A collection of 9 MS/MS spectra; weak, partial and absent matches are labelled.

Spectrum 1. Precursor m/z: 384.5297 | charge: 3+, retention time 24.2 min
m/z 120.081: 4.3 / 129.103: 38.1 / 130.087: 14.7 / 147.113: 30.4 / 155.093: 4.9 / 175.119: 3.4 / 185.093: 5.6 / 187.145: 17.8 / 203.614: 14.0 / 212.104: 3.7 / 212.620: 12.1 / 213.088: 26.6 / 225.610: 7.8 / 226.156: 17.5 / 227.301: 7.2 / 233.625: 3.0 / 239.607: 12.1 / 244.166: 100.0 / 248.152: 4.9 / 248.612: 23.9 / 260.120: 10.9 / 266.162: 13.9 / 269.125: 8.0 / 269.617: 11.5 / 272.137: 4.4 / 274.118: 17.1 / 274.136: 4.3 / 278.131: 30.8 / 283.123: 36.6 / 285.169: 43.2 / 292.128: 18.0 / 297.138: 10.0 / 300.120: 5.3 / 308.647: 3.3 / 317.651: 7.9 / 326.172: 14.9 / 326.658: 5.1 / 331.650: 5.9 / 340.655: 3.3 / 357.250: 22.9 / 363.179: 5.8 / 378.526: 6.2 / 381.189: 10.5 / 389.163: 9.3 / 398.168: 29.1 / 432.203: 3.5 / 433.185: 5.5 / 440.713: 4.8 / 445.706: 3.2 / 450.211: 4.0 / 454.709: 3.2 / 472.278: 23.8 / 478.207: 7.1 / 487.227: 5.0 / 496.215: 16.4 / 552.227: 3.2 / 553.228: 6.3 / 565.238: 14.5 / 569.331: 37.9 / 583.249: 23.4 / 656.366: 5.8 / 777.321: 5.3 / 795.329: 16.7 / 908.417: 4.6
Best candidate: not identified
Observed mass: 1150.567 Da

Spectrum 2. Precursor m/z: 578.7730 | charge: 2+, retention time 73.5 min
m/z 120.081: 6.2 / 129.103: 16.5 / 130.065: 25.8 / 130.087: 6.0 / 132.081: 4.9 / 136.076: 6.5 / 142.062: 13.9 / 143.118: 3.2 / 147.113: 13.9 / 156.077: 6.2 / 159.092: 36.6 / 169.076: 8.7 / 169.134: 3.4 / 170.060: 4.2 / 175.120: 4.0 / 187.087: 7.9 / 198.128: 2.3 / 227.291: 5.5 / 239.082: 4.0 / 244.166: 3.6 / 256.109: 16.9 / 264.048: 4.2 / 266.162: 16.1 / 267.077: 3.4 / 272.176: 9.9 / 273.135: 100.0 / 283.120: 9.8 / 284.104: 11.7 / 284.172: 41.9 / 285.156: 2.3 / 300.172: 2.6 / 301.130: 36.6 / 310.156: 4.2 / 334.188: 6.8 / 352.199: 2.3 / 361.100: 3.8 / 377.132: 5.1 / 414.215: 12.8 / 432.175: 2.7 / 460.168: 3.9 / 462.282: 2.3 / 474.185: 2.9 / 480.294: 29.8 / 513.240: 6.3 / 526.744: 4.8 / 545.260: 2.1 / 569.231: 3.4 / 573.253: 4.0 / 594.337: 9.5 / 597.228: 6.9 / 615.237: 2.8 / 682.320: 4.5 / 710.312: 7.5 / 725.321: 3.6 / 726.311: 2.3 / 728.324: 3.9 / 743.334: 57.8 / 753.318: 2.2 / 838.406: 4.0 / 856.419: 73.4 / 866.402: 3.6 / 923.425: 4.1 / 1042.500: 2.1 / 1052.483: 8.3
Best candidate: no reliable match
Observed mass: 1155.531 Da

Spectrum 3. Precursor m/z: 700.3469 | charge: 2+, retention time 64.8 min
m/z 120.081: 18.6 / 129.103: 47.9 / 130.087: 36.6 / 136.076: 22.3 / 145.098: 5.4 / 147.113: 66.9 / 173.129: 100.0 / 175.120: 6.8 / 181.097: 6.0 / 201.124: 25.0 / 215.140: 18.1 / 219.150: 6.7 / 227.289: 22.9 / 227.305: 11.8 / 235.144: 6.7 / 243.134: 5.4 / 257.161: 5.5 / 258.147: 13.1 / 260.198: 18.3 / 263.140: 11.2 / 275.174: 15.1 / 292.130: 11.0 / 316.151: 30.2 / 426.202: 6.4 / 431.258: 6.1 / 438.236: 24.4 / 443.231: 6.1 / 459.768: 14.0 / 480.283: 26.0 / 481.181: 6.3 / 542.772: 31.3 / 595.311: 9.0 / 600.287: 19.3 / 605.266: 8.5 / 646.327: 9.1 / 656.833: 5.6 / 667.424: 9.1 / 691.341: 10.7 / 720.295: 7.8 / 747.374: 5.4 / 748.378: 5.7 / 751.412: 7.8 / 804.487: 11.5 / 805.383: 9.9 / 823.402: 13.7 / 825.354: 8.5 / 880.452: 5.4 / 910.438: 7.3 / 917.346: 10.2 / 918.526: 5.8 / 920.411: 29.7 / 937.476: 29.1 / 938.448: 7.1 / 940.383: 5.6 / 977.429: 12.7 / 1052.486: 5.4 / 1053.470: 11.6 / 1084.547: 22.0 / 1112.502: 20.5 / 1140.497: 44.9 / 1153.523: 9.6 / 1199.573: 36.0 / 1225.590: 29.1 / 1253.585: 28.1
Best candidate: none found
Observed mass: 1398.679 Da

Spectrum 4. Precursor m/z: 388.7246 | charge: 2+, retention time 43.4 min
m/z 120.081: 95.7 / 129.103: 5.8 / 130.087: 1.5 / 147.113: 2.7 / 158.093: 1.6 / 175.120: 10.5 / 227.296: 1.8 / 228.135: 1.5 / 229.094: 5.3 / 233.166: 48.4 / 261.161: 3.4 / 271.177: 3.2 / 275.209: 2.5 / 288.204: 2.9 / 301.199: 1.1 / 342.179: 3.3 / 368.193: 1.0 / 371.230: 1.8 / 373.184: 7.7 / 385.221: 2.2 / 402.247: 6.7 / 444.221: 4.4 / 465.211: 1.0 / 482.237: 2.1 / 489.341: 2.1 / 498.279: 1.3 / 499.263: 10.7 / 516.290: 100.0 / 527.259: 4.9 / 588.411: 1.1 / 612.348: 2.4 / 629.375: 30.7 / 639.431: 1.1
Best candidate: FLVNAGR (confidence 0.35) or FLNVAGR (confidence 0.05)
The order of two neighbouring residues is in doubt.
Observed mass: 775.435 Da
Marked peaks (first sequence): 175.12 -> y1, 516.29 -> y5, 629.38 -> y6, 261.16 -> b2, 158.09 -> y1-NH3, 499.26 -> y5-NH3, 612.35 -> y6-NH3, 233.17 -> a2, 342.18 -> int VNAG, 120.08 -> imm. F

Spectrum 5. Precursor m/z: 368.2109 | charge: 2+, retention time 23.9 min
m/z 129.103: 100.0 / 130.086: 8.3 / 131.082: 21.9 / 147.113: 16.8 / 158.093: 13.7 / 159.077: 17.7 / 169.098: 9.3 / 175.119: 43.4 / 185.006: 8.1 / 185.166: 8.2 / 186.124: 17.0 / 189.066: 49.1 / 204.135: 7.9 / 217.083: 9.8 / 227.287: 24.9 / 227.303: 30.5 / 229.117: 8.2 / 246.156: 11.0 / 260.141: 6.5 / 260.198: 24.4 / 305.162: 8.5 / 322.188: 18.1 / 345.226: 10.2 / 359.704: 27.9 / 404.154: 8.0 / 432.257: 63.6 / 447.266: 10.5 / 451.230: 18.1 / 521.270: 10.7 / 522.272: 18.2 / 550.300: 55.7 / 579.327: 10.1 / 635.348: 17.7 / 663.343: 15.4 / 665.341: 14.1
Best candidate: no peptide assigned
Observed mass: 734.407 Da

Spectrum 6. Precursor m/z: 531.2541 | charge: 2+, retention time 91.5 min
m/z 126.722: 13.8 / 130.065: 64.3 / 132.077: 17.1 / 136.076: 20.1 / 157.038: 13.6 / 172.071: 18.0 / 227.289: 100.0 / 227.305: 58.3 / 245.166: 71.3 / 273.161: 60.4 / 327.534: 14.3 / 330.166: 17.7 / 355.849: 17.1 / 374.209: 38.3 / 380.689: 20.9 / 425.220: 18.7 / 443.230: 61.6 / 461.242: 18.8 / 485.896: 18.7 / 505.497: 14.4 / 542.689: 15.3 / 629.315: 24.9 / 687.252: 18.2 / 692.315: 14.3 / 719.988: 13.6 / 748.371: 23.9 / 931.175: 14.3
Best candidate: unknown
Observed mass: 1060.494 Da

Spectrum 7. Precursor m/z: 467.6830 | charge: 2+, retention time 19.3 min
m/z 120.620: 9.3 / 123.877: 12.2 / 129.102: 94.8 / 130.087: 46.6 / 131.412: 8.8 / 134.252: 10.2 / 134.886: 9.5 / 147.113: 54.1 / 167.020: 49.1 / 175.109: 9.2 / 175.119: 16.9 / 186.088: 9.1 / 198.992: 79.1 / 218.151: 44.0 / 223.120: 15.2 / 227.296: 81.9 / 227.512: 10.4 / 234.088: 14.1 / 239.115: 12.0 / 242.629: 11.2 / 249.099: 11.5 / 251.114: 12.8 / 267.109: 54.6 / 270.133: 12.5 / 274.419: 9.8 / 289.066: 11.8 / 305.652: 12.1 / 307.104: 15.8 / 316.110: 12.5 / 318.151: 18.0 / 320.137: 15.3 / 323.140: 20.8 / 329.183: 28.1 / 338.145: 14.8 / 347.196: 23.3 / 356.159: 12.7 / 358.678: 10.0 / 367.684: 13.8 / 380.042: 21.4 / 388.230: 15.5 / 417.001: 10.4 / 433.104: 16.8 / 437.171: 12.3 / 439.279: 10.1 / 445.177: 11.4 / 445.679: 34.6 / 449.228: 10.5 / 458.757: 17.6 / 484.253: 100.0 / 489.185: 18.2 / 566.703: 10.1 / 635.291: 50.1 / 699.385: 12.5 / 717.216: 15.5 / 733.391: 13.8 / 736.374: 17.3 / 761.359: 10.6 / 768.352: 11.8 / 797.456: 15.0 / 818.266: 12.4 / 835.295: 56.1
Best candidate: unidentified
Observed mass: 933.351 Da

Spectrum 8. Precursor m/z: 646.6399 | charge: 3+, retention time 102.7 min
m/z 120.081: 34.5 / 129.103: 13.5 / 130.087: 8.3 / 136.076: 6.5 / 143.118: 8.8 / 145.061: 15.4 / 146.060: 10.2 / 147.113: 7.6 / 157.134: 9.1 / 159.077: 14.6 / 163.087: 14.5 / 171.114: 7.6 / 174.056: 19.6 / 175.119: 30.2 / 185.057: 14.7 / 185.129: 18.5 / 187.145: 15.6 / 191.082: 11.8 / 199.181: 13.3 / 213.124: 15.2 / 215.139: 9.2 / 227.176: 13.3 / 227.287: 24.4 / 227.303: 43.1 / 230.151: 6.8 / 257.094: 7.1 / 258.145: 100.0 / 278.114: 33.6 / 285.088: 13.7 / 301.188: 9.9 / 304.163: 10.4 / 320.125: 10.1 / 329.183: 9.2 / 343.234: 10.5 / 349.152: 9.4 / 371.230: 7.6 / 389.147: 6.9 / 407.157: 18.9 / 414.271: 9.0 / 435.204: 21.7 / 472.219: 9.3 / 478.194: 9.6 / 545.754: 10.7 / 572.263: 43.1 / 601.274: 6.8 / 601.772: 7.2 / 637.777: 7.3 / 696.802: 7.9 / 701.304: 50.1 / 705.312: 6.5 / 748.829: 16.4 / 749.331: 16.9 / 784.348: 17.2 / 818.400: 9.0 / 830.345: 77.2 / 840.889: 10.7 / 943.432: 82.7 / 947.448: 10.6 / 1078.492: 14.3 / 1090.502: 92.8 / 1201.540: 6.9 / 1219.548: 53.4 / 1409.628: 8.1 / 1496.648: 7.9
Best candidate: none found
Observed mass: 1936.898 Da

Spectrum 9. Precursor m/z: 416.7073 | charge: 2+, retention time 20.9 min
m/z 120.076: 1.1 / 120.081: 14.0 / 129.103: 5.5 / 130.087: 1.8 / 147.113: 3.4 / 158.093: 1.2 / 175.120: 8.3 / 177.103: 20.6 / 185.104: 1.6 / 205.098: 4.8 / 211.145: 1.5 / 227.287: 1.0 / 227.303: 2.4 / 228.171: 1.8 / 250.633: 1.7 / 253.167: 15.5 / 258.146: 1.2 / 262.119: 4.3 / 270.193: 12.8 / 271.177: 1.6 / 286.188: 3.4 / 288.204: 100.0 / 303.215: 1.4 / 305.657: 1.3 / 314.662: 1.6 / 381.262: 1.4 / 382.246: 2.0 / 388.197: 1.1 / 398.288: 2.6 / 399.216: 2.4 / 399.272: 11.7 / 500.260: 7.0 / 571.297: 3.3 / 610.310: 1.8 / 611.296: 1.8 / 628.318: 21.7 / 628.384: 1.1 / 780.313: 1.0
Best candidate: none found
Observed mass: 831.400 Da

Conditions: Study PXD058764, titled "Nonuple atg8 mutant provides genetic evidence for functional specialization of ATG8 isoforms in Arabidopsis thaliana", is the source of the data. The analysed material came from Arabidopsis thaliana. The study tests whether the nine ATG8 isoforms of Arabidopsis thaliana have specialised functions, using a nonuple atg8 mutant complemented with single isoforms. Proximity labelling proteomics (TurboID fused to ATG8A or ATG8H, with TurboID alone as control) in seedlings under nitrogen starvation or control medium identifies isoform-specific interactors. Conditions of this sample: strain: Col-0; material: seedlings, 7-day-old; extract: streptavidin pull-down of biotinylated proteins, on-bead trypsin digest. Digestion enzyme: trypsin. Spectra were acquired by HCD fragmentation; the instrument was Orbitrap Exploris 480.